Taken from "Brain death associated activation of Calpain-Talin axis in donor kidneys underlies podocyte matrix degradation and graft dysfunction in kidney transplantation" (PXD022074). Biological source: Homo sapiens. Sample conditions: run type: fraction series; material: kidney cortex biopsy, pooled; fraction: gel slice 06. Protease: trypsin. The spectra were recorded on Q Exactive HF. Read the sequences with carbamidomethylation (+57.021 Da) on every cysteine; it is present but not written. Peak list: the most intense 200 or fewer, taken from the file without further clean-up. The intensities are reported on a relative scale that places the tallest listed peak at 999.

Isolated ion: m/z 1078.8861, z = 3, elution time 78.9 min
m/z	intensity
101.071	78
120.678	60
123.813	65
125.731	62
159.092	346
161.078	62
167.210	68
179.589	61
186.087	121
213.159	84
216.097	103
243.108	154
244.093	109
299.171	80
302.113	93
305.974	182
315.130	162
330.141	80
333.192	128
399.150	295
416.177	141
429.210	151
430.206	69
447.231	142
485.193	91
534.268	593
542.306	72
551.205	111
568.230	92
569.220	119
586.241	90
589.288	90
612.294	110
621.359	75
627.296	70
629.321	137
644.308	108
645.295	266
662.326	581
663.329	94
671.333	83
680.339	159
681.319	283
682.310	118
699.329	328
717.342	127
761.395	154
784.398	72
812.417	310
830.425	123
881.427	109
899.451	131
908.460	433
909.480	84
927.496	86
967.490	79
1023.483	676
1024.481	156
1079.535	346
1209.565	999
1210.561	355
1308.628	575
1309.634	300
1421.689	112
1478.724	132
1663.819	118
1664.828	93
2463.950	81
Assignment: QDATSTIISITNNVIGQGLVWDFVQSNWK (confident)
Modifications: none
Calculated monoisotopic mass: 3233.6357 Da
Precursor error: +0.2 ppm
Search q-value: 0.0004
Protein: Aminopeptidase N (ANPEP, P15144)
Location: 857-885
Organism: Homo sapiens
Assignments:
y9 1209.565
y8 1023.483
y4 534.268
y5 662.326
y10 1308.628
y7 908.460
y9 isotope 1210.561
imm(W) 159.092
b7-H2O 699.329
b8-H2O 812.417
y10 isotope 1309.634
b4-NH3 399.150
y5-NH3 645.295
b3 315.130
y8 isotope 1024.481
y6 761.395
internal GQG 243.108
internal TNNV 429.210
y3 447.231
b4 416.177
y12 1478.724
b9-H2O 899.451
y2 333.192
b7 717.342
b8 830.425
internal GQ 186.087
y14 1663.819
b2 244.093
y5-H2O 644.308
a2 216.097
y5 isotope 663.329
internal WD 302.113
y14 isotope 1664.828
b5-H2O 485.193
b6-H2O 586.241
internal VI 213.159
internal IGQ 299.171
internal TNN 330.141
a1 101.071
y3-NH3 430.206